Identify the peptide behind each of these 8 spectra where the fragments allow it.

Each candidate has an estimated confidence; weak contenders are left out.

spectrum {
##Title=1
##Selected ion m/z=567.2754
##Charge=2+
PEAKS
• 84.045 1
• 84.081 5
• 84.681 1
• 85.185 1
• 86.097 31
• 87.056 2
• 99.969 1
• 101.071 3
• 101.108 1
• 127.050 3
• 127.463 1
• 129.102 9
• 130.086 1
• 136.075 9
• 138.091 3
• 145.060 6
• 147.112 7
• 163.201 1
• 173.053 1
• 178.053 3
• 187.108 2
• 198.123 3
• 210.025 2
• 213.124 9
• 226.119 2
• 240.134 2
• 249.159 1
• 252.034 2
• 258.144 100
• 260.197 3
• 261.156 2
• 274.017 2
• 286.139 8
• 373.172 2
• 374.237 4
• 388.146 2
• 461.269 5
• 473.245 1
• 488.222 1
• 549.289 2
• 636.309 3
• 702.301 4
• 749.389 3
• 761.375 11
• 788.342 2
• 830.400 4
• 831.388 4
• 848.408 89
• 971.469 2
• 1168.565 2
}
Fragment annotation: y1 +K 147.112, y2 +L 260.197, y3 +N 374.237, y4 +S 461.269, y7 +GNE 761.375, y8 +S 848.408, b2 +D(+57.02)I 286.139, b3 +S 373.172, y1-H2O 129.102, y1-NH3 130.086, y8-H2O 830.400, y8-NH3 831.388, a1 145.060, a2 258.144, internal SGNE 388.146, immonium E-H2O 84.045, immonium K-NH3 84.081, immonium L/I 86.097, immonium N 87.056, immonium K 101.108
Peptide call: D(+57.02)ISGNESNLK 0.45; or (+57.02)-DISGNESNLK 0.45
Same sequence; the site is what is uncertain.
Source protein: Polysaccharide export protein (Fjoh_0353, A5FN31)
Organism: Flavobacterium johnsoniae

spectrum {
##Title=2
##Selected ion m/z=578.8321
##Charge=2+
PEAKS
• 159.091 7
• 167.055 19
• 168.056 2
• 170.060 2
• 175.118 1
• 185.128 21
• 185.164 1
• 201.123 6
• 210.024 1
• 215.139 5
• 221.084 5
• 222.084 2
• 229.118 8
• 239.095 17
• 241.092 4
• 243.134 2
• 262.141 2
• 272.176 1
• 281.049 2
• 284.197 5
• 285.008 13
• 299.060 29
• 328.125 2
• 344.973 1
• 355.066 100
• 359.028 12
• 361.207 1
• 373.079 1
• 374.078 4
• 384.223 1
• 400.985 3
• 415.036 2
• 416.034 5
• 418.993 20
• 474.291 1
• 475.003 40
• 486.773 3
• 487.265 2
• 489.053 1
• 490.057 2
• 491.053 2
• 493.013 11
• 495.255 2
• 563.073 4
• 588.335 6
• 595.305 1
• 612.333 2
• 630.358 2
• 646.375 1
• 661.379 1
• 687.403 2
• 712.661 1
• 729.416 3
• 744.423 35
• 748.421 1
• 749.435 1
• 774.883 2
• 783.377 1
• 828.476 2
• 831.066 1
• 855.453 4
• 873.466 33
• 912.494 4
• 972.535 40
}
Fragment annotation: y2 +S(+27.99)K 262.141, y3 +V 361.207, y4 +L 474.291, y5 +N 588.335, y6 +V 687.403, y7 +G 744.423, y8 +E 873.466, y9 +V 972.535, y9²⁺ 486.773, b2 +AI 185.128, b3 +V 284.197, y8-H2O 855.453, internal GVNL 384.223
Peptide call: AIVEGVNLVS(+27.99)K 0.90
Chemical formula: C51H89N13O17
Calculated mass: 1155.6499 Da
Source protein: Large ribosomal subunit protein uL24 (rplX, A5FMY9)
Organism: Flavobacterium johnsoniae

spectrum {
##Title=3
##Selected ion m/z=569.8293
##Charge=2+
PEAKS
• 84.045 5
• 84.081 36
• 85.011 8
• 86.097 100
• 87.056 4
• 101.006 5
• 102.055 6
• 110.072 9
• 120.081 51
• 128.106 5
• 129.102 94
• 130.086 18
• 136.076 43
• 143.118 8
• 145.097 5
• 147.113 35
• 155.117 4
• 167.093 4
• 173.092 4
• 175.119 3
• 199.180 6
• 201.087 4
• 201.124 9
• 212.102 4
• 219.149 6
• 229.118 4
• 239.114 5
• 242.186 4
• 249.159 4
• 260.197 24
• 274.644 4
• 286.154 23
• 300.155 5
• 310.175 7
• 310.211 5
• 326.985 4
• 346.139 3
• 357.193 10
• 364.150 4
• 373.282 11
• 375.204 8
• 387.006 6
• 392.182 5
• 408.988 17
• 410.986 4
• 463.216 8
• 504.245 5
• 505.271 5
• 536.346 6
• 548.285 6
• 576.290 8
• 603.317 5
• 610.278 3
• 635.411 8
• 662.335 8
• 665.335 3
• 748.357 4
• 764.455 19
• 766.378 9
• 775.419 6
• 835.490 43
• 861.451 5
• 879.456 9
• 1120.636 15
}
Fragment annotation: y1 +K 147.113, y2 +L 260.197, y3 +I 373.282, y4 +Y 536.346, y5 +V 635.411, y6 +E 764.455, y7 +A 835.490, b3 +(+27.99)-FKA 375.204, b4 +E 504.245, b5 +V 603.317, b6 +Y 766.378, b7 +I 879.456, y1-H2O 129.102, y1-NH3 130.086, y2-H2O 242.186, b2-H2O 286.154, b3-H2O 357.193, b6-H2O 748.357, b7-H2O 861.451, internal AE-CO 173.092, internal AE 201.087, internal EV-CO 201.124, internal EV 229.118, internal AEV 300.155, internal EVY 392.182, internal AEVY 463.216, immonium E-H2O 84.045, immonium K-NH3 84.081, immonium L/I 86.097, immonium E 102.055, immonium F 120.081, immonium Y 136.076
Peptide call: (+27.99)-FKAEVYILK 0.90
Chemical formula: C56H87N11O14
Calculated mass: 1137.6434 Da
Source protein: Elongation factor Tu (tuf, A5FIJ9)
Organism: Flavobacterium johnsoniae

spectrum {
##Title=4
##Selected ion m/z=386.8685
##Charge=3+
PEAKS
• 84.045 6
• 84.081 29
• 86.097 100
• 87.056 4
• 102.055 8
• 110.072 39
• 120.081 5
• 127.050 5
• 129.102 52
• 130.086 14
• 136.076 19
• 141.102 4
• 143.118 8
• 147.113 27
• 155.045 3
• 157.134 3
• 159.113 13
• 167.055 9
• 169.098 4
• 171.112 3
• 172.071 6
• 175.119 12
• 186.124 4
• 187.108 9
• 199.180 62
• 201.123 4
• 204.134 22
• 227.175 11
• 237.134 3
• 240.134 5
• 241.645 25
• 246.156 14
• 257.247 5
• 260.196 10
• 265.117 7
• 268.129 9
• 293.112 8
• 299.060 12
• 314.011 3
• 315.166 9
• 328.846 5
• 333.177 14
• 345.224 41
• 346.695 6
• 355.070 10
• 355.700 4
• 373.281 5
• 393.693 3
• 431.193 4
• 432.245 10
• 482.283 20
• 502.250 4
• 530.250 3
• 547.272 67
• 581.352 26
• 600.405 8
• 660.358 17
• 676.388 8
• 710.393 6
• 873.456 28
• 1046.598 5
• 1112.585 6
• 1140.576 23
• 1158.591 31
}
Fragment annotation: y1 +R 175.119, y2 +A 246.156, y3 +V 345.224, y4 +H 482.283, y4²⁺ 241.645, y5 +V 581.352, y6 +E 710.393, y6²⁺ 355.700, y7 +Y 873.456, y6-H2O²⁺ 346.695, b2-H2O 268.129, b3-H2O 431.193, a1 102.055, precursor 1158.591, immonium E-H2O 84.045, immonium H 110.072, immonium Y 136.076
Peptide call: EK(+27.99)YEVHVAR 0.80; or (+27.99)-EKYEVHVAR 0.05; or anything else 0.15
Same sequence; the site is what is uncertain.
Source protein: Endothelin-converting enzyme/putative endopeptidase (SAMN05444388_108136, A0A1M5RHI3)
Organism: Flavobacterium johnsoniae

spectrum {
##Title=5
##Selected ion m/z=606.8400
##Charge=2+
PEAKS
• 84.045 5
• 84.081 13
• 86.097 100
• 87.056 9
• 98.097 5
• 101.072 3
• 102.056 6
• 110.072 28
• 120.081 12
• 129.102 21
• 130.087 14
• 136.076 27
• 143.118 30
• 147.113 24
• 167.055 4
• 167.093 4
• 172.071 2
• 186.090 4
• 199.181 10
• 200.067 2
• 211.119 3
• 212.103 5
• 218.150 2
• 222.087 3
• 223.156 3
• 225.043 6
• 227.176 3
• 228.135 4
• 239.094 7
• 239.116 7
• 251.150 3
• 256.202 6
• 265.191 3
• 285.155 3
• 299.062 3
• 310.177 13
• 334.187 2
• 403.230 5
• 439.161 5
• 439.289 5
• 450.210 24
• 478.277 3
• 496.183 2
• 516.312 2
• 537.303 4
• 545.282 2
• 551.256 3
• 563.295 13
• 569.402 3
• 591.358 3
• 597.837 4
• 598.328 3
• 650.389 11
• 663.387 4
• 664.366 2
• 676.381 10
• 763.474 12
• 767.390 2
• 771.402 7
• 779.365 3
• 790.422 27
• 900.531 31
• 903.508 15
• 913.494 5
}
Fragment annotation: y1 +K 147.113, y2 +Y 310.177, y4 +NL 537.303, y5 +I 650.389, y6 +I 763.474, y7 +H 900.531, b2 +(+27.99)-NG 200.067, b4 +IH 450.210, b5 +I 563.295, b6 +I 676.381, b7 +N 790.422, b8 +L 903.508, y1-H2O 129.102, y1-NH3 130.087, b5-H2O 545.282, a2 172.071, a3 285.155, precursor-H2O²⁺ 597.837, precursor-NH3²⁺ 598.328, internal II-CO 199.181, internal IH-CO 223.156, internal II 227.176, internal IN 228.135, internal IH 251.150, internal HIIN 478.277, immonium K-NH3 84.081, immonium L/I 86.097, immonium N 87.056, immonium H 110.072, immonium Y 136.076
Peptide call: (+27.99)-NGIHIINLYK 0.85; or anything else 0.15
Chemical formula: C56H89N15O15
Calculated mass: 1211.6663 Da
Source protein: Small ribosomal subunit protein uS2 (rpsB, A5FJG9)
Organism: Flavobacterium johnsoniae

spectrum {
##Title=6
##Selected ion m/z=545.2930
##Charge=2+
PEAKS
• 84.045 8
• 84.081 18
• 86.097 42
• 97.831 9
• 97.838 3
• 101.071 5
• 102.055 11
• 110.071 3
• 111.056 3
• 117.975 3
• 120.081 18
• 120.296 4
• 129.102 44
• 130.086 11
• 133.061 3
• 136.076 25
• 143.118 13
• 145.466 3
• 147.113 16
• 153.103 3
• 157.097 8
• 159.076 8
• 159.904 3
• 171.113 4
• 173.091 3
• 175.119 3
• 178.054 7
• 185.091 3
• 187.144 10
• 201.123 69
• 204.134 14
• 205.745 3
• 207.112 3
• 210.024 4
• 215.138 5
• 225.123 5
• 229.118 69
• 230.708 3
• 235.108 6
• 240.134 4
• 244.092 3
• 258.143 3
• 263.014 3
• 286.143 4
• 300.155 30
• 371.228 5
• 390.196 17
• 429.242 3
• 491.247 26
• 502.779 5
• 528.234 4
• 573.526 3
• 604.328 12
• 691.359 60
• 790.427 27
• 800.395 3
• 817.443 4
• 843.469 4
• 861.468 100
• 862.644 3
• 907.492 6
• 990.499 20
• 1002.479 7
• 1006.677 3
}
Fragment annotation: y1 +K 147.113, y3 +GE(+57.02) 390.196, y4 +T 491.247, y5 +L 604.328, y6 +S 691.359, y7 +V 790.427, y8 +A 861.468, y9 +E 990.499, b2 +VE 229.118, b3 +A 300.155, y1-H2O 129.102, y1-NH3 130.086, a2 201.123, internal AV-CO 143.118, internal TG 159.076, internal AV 171.113, internal LT-CO 187.144, internal LT 215.138, internal AVS-H2O 240.134, internal GE(+57.02) 244.092, internal AVS 258.143, internal AVSL 371.228, immonium E-H2O 84.045, immonium K-NH3 84.081, immonium L/I 86.097, immonium E 102.055
Peptide call: VEAVSLTGE(+57.02)K 0.65; or anything else 0.35

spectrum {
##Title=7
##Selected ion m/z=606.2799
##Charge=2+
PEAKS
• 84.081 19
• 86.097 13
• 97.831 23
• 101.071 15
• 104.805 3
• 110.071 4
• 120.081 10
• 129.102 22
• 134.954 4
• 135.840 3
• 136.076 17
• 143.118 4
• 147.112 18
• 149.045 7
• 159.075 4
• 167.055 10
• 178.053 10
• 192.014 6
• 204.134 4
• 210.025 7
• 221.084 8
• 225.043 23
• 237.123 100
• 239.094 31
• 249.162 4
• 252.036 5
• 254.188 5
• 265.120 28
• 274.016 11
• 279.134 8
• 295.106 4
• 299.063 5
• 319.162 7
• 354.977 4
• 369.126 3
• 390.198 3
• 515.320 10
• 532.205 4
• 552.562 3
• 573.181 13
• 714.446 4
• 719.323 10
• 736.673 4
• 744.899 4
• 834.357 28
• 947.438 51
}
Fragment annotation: y1 +K 147.112, y2 +D(+57.02) 319.162, y3 +A 390.198, y6 +SNQ 719.323, y7 +D 834.357, y8 +L 947.438, b2 +TY 265.120, y1-H2O 129.102, a2 237.123, immonium K-NH3 84.081, immonium L/I 86.097, immonium Q 101.071, immonium Y 136.076
Peptide call: TYLDSNQAD(+57.02)K 0.75; or anything else 0.25

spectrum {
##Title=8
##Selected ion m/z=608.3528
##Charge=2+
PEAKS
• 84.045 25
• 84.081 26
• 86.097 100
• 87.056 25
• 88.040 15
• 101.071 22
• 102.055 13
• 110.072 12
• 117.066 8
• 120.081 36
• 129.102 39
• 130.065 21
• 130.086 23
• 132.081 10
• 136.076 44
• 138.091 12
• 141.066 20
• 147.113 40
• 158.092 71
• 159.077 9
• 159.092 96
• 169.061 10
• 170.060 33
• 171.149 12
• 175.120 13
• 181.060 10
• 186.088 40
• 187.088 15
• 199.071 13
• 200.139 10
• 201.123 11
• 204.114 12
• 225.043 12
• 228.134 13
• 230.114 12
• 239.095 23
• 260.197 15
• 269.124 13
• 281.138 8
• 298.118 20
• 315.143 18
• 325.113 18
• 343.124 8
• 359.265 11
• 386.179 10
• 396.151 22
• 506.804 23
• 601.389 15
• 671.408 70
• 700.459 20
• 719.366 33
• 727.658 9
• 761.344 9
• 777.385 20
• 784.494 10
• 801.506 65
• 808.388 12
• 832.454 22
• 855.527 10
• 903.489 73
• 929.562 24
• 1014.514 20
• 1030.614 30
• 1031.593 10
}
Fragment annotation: y1 +K 147.113, y2 +L 260.197, y3 +V 359.265, y5 +EI 601.389, y6 +V 700.459, y7 +T 801.506, y8 +Q 929.562, y9 +T 1030.614, b2 +NA 186.088, y1-H2O 129.102, y1-NH3 130.086, y9-H2O²⁺ 506.804, b2-NH3 169.061, b3-H2O 269.124, a1 87.056, a2 158.092, immonium E-H2O 84.045, immonium K-NH3 84.081, immonium L/I 86.097, immonium Q 101.071, immonium E 102.055
Peptide call: NATQTVEIVLK 0.99
Chemical formula: C53H94N14O18
Calculated mass: 1214.6871 Da
Source protein: DUF541 domain-containing protein (SAMN05444388_11433, A0A1M6XYU0)
Organism: Flavobacterium johnsoniae

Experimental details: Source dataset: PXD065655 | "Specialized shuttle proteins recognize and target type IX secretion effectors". Sampled organism(s): Flavobacterium johnsoniae. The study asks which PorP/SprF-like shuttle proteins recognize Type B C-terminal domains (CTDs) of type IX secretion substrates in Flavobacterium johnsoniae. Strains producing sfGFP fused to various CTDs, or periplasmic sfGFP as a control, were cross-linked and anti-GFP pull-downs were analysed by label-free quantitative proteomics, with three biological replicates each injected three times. Protease used: trypsin. The mass spectrometer was Q Exactive Plus. Fragment peaks have been charge-reduced to 1+ wherever their charge could be determined.